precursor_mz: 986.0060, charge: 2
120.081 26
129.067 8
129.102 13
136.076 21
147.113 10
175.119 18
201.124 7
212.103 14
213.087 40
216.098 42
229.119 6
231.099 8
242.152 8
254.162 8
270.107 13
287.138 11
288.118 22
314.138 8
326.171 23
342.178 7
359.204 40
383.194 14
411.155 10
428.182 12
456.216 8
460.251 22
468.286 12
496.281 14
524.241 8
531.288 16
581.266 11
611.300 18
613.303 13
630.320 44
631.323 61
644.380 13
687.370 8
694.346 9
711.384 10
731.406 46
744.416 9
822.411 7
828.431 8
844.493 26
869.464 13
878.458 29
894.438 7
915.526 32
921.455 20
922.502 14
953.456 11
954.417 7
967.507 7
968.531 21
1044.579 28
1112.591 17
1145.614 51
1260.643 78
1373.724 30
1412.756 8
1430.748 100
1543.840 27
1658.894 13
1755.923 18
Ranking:
1. TNPN(+0.98)LGLDTEALSLATPSR (prob. 65%)
Matched peaks: 175.12 is y1, 201.12 is internal LS, 212.10 is internal NP, 213.09 is internal PN(+0.98), 216.10 is b2, 229.12 is internal N(+0.98)L, 231.10 is internal TE, 326.17 is internal PN(+0.98)L, 342.18 is y3-NH3, 359.20 is y3, 383.19 is internal PN(+0.98)LG, 411.16 is b4-NH3, 428.18 is b4, 460.25 is y4, 496.28 is internal PN(+0.98)LGL, 524.24 is b5-NH3, 531.29 is y5, 581.27 is b6-NH3, 611.30 is internal PN(+0.98)LGLD, 644.38 is y6, 687.37 is y13++, 694.35 is b7-NH3, 731.41 is y7, 844.49 is y8, 869.46 is y17-H2O++, 878.46 is y17++, 915.53 is y9, 1044.58 is y10, 1145.61 is y11, 1260.64 is y12, 1373.72 is y13, 1412.76 is y14-H2O, 1430.75 is y14, 1543.84 is y15, 1755.92 is y17

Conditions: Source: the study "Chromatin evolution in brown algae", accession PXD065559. Conditions of this sample: organism: Undaria pinnatifida; medium: Provasoli enriched seawater; extract: acid-extracted histones, in-gel trypsin digest; method: Orbitrap Astral, data-dependent acquisition. Digest: trypsin. Tandem mass spectra were obtained by HCD.